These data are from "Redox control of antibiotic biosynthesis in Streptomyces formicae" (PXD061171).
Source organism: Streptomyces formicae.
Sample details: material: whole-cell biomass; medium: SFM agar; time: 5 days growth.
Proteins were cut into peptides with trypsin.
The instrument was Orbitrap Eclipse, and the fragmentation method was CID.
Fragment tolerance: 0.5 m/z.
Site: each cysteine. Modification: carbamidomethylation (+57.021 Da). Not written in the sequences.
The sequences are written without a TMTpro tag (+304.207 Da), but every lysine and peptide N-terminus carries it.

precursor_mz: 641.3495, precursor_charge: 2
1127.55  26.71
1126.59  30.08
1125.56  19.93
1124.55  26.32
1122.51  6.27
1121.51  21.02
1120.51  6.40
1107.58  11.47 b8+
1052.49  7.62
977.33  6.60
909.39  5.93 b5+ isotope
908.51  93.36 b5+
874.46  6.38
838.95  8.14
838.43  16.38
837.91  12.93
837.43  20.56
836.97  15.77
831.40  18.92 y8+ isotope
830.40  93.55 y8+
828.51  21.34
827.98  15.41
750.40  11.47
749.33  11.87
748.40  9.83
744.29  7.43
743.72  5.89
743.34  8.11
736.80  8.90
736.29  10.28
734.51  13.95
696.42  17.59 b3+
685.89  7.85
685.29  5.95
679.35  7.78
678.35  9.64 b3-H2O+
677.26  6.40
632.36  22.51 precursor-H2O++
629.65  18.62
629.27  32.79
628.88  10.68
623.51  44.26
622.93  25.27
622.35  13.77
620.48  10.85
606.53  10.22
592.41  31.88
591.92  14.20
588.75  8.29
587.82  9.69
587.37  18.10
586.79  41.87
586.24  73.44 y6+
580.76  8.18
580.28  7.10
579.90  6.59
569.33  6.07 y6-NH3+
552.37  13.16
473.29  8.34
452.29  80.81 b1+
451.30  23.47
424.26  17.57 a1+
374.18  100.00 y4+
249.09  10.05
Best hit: FPFPDGAAR
Match confidence: 0.98
Runners-up: none
Modifications: only the fixed ones
Elemental formula: C54[13C]7H89N13[15N]2O15
Calculated mass: 1280.6838 Da
Mass error: +0.5 ppm
Bonds covered: 4 of 8
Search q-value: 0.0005
Observed mass: 1280.684 Da
Order not shown by the fragments: P2-F3, P4-D5, G6-A8